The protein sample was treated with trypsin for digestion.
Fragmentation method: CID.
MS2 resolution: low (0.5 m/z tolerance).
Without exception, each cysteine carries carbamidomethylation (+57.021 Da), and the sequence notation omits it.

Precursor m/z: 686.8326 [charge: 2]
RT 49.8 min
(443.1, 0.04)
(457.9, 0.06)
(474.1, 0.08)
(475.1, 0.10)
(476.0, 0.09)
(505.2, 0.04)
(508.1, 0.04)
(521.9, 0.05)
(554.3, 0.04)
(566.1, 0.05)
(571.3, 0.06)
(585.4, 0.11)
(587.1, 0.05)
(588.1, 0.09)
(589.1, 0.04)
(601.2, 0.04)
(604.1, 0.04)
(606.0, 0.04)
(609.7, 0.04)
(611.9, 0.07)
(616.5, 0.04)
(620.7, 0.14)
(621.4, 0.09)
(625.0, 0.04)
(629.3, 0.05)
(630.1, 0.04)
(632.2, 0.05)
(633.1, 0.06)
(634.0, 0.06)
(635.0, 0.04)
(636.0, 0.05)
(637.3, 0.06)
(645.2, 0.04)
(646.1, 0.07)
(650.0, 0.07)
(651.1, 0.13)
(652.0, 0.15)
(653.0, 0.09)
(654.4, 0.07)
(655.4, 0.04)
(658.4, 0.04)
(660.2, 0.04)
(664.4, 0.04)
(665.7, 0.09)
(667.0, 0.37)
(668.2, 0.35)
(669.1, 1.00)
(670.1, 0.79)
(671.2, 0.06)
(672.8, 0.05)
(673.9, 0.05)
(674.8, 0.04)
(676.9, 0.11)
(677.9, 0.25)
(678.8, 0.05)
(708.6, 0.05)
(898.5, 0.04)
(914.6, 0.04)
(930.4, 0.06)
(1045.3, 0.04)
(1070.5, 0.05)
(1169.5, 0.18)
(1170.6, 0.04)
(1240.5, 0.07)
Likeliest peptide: ITIDPDDQTAVAN 0.85
PTMs: none | Formula: C57H93N15O24 | Calculated mass: 1371.6518 Da | Error: -0.8 ppm | Explained intensity: 14% | Backbone bonds with an ion: 6 of 12 | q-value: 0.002 | Order taken from the database: I1-I3, P5-Q8, T9-A10
Explained peaks:
443.1  b4
475.1  y5
637.3  b6-18
677.9  precursor-18^2
898.5  b8
930.4  y9
1045.3  y10
1070.5  b10
1169.5  b11
1170.6  b11 iso1
1240.5  b12